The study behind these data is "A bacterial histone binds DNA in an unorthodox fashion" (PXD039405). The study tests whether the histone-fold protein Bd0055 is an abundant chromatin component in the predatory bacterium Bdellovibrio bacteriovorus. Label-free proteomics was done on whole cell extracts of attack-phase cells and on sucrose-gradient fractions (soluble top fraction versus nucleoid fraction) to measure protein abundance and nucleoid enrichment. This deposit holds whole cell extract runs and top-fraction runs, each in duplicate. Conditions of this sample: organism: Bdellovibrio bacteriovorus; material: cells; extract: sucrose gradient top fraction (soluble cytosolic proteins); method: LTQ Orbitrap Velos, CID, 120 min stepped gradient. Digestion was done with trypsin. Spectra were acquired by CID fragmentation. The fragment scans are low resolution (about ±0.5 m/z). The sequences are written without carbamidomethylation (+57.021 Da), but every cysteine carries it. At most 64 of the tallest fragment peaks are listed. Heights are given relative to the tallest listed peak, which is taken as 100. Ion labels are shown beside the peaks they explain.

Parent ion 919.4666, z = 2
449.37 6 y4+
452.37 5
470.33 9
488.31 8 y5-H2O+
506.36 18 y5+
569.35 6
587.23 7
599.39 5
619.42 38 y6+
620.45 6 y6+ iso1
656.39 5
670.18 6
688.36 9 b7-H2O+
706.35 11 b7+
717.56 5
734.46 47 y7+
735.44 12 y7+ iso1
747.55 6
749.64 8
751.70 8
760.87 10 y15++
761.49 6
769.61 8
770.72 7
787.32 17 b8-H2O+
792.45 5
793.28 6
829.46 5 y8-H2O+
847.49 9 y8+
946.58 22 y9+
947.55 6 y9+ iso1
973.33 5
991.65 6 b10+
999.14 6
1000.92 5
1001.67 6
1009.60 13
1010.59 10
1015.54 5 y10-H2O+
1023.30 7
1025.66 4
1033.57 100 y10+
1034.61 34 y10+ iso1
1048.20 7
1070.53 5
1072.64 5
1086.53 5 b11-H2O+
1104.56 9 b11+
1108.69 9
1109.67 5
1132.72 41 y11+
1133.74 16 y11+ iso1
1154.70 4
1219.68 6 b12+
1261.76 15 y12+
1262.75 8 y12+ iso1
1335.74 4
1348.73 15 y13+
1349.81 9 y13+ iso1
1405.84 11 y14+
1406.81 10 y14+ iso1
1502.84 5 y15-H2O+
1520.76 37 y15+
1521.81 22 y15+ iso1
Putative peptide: FAVN[Deamidated]GSEVSVIDLGSTNK, highly likely, 95%
Modified residues: deamidation on N4 | Formula: C79H128N20O30 | Theoretical neutral mass: 1836.9105 Da | Share of listed intensity explained: 75% | Bond coverage: 12 of 17 | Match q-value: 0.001 | Measured neutral mass: 1836.919 Da